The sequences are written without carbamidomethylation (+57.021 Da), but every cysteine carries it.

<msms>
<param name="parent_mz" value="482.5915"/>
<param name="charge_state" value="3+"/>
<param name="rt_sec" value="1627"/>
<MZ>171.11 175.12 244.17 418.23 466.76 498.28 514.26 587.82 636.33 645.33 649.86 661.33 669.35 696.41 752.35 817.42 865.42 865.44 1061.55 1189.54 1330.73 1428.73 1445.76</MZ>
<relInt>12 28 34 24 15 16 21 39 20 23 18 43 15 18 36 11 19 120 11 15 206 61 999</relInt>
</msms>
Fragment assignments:
| m/z | ion |
|---|---|
| 175.12 | y1 |
| 466.76 | y8^2+ |
| 1061.55 | y9 |
| 587.82 | y10^2+ |
| 1330.73 | y11 |
| 514.26 | b4 |
| 661.33 | b5 |
| 817.42 | b7 |
| 636.33 | b11^2+ |
| 498.28 | y4-NH3 |
| 669.35 | y6-NH3 |
| 1445.76 | precursor |
Leading candidate: DRLEFVGNPSRR
Reliability: 99%
Theoretical neutral mass: 1444.7535 Da
Precursor mass error: -0.6 ppm
Intensity explained: 79%
Bond coverage: 7 of 11
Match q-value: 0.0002
Protein match: Myelin protein P0 isoform X1 (mpz, A0A6P6RNB8)
Residues: 89-100
Order not fixed by the main ion series: V6-G7, N8-R11

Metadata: The specimen is from Carassius carassius. Conditions of this sample: material: brain; extract: phosphopeptides (TiO2 enrichment). The digest was prepared with trypsin. Instrument of acquisition: Q Exactive.